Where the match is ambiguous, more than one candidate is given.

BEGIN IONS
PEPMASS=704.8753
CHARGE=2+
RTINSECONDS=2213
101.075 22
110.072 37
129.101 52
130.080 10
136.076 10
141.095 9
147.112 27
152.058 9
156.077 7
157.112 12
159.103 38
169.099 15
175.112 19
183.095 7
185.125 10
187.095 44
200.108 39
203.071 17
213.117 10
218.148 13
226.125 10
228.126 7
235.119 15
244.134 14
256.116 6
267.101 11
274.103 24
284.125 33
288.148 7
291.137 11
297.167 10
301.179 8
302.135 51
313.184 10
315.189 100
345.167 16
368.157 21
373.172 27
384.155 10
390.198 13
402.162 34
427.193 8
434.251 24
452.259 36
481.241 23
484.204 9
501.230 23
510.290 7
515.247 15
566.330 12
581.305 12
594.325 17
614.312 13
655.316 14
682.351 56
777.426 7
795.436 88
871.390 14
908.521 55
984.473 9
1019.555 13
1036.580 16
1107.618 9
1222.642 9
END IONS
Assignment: VSDAQIITEHPAK (prob. 99%)
Chemical formula: C61H101N17O21; Mass error: +0.2 ppm; Matched intensity: 56%; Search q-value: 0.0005; Taxon: Solanum tuberosum; Precursor neutral mass: 1407.736 Da; Order taken from the database: V1-S2, H10-P11
Ion assignments:
- imm. H, 110.072
- y1-H2O, 129.101
- y1, 147.112
- b2-H2O, 169.099
- y2, 218.148
- int HP, 235.119
- int SDA, 274.103
- b3-H2O, 284.125
- b3, 302.135
- int AQI, 313.184
- int TEH, 368.157
- b4, 373.172
- int SDAQ, 402.162
- y4-H2O, 434.251
- y4, 452.259
- int ITEH, 481.241
- b5-NH3, 484.204
- b5, 501.230
- y5, 581.305
- b6, 614.312
- y6, 682.351
- y7-H2O, 777.426
- y7, 795.436
- y8, 908.521
- y9-NH3, 1019.555
- y9, 1036.580
- y10, 1107.618
- y11, 1222.642

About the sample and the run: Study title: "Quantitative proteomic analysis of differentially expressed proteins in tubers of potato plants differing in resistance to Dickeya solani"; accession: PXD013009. The specimen is from Solanum tuberosum. Recorded for this sample: material: tuber tissue. enzyme=trypsin. The instrument was Q Exactive.